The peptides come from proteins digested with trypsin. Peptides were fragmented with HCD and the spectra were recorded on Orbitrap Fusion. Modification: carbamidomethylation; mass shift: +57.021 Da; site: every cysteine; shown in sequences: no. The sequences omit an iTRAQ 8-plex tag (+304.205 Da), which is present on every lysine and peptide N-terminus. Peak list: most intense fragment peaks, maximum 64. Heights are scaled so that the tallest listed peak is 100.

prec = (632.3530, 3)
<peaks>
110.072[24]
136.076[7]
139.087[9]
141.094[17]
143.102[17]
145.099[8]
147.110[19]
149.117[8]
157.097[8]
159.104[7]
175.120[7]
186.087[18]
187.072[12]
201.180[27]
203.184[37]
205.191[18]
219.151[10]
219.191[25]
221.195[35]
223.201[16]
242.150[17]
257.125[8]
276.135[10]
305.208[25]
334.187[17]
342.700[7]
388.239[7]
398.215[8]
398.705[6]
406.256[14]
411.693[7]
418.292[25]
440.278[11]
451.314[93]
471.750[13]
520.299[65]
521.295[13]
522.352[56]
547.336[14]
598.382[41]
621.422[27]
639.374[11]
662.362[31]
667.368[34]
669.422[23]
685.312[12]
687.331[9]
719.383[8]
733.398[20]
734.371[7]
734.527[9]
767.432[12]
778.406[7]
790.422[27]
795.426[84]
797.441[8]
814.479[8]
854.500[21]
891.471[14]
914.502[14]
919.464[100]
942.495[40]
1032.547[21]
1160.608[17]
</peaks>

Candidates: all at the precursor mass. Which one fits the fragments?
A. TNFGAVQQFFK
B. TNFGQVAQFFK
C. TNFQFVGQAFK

Final answer: C, TNFQFVGQAFK.

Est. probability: 99%
Marked peaks: {"int(GQA)": 257.125, "b1": 406.256, "y1": 451.314, "b2": 520.299, "y2": 598.382, "a3": 639.374, "b3": 667.368, "y3": 669.422, "a4": 767.432, "b4-17": 778.406, "b4": 795.426, "y5": 854.500, "a5": 914.502, "b5": 942.495}
Another precursor seems to contribute: LEDAGEIQLVAK (3+, m/z 632.04): y2 522.352, b2 547.336, y3 621.422, b3 662.362, b4 733.398, b5 790.422, b6 919.464, b7 1032.547, b8 1160.608